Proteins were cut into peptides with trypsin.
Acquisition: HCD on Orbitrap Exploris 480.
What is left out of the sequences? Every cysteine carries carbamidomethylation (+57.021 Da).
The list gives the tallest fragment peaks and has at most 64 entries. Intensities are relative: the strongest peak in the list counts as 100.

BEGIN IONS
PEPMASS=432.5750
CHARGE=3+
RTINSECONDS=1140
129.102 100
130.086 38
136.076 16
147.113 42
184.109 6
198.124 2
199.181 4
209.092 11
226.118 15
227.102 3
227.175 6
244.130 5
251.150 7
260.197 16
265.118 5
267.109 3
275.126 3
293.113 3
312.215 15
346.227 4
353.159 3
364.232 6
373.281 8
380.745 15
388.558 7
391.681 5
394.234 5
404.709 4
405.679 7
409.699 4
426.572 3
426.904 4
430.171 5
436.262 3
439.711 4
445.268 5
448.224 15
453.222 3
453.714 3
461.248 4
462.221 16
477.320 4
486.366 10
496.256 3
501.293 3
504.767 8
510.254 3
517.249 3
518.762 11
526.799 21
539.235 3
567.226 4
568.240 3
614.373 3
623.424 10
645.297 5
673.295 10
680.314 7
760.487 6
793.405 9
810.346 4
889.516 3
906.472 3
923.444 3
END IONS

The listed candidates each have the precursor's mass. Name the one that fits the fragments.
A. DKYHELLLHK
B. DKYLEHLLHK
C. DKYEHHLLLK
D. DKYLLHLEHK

DKYEHHLLLK (C).

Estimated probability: 0.99
Fragment annotation:
129.102: y1-H2O
130.086: y1-NH3
136.076: Imm-Y
147.113: y1
199.181: int(LL-CO)
226.118: b2-H2O
227.102: b2-NH3
227.175: int(LL)
244.130: b2
251.150: int(HL)
260.197: y2
265.118: int(YE-CO)
267.109: int(EH)
275.126: int(HH)
293.113: int(YE)
312.215: y5++
364.232: int(HLL)
373.281: y3
380.745: y6++
394.234: y9+++
405.679: b6++
426.572: precursor-H2O+++
426.904: precursor-NH3+++
430.171: int(YEH)
436.262: y7-H2O++
445.268: y7++
453.222: b7-H2O++
453.714: b7-NH3++
462.221: b7++
477.320: int(HLLL)
486.366: y4
501.293: int(HHLL)
510.254: b8-NH3++
517.249: int(EHHL)
518.762: b8++
526.799: y8++
623.424: y5
645.297: a5
673.295: b5
760.487: y6
810.346: b6
889.516: y7
923.444: b7